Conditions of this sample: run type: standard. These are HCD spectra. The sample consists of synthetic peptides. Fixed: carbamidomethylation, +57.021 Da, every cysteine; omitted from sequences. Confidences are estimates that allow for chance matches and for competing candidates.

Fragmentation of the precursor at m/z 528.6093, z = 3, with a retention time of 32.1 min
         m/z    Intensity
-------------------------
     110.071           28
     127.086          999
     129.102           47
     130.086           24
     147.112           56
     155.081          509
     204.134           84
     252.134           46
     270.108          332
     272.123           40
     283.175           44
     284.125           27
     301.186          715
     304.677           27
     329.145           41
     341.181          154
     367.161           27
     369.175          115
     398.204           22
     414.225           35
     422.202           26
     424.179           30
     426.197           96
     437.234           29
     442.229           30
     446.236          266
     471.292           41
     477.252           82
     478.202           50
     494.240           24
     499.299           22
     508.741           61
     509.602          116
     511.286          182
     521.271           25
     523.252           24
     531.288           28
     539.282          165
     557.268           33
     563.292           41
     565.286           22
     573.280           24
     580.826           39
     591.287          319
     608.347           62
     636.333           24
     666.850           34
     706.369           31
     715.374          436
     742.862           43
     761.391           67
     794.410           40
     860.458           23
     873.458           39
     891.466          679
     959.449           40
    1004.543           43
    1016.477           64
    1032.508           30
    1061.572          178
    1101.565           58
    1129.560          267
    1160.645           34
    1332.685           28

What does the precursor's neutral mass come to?
1582.806 Da, from (m/z − 1.00728) × 3.

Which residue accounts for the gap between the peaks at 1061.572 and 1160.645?
The match is valine (V): gap 99.073, residue mass 99.068.

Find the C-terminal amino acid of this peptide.
K, that is, lysine.

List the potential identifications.
1. GPPGDVGLPGEHGIPGK [99%]

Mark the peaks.
  127.086 a2
  301.186 y3
  891.466 y9
  155.081 b2
  715.374 y15++
  270.108 internal PGD
  591.287 internal PGEHGI
  446.236 y9++
  1061.572 y11
  539.282 internal PGDVGL
  509.602 y16+++
  369.175 internal PGDV
  426.197 internal PGDVG
  204.134 y2
  477.252 y15+++
  608.347 y6
  147.112 y1
  478.202 internal PGEHG
  129.102 y1-H2O
  252.134 b3
  283.175 y3-H2O
  1004.543 y10
  329.145 internal GDVG
  471.292 y5
  794.410 y8
  272.123 internal GDV
  873.458 y9-H2O
  580.826 y12++
  1160.645 y12
  666.850 y14++
  557.268 b12++
  706.369 y15-H2O++
  424.179 b5
  437.234 y9-H2O++
  531.288 y11++
  1332.685 y14
  110.071 Imm-H
  284.125 internal PGE
  304.677 y6++
  367.161 internal PPGD
  523.252 b6
  130.086 y1-NH3